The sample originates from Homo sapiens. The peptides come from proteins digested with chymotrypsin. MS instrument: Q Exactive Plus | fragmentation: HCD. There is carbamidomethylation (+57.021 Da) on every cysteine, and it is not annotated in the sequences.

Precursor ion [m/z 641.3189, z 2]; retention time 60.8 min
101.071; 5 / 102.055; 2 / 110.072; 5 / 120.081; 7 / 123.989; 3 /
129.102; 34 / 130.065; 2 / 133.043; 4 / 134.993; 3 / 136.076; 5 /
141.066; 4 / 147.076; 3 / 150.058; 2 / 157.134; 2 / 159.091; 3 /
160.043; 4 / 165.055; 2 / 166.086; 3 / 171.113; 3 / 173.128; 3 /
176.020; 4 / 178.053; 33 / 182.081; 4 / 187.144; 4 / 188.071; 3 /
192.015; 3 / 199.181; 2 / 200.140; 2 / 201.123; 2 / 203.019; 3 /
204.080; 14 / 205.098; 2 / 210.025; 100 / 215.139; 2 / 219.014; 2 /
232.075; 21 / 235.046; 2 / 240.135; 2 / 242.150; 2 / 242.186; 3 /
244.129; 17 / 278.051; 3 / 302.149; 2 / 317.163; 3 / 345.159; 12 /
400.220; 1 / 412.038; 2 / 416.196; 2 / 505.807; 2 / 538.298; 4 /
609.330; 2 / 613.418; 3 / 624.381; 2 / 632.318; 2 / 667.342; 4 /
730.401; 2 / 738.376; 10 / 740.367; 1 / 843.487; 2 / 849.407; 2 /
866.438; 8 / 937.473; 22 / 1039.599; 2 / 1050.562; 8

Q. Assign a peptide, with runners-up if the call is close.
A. CAIAQAESLRY, 0.99

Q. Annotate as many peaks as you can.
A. 182.08 y1, 538.30 y4, 667.34 y5, 738.38 y6, 866.44 y7, 937.47 y8, 1050.56 y9, 232.08 b2, 345.16 b3, 416.20 b4, 849.41 y7-NH3, 133.04 a1, 204.08 a2, 317.16 a3, 101.07 imm. Q, 102.06 imm. E, 136.08 imm. Y

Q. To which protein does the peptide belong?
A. Small ribosomal subunit protein uS3 (RPS3, P23396), residues 97 to 107.

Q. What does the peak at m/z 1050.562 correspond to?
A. The m/z 1050.562 peak is y9, meaning the last 9 residues (IAQAESLRY), charge 1+.

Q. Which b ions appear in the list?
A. b2, b3 and b4.

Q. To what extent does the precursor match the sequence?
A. Theoretical m/z 641.3164; mass error +3.8 ppm.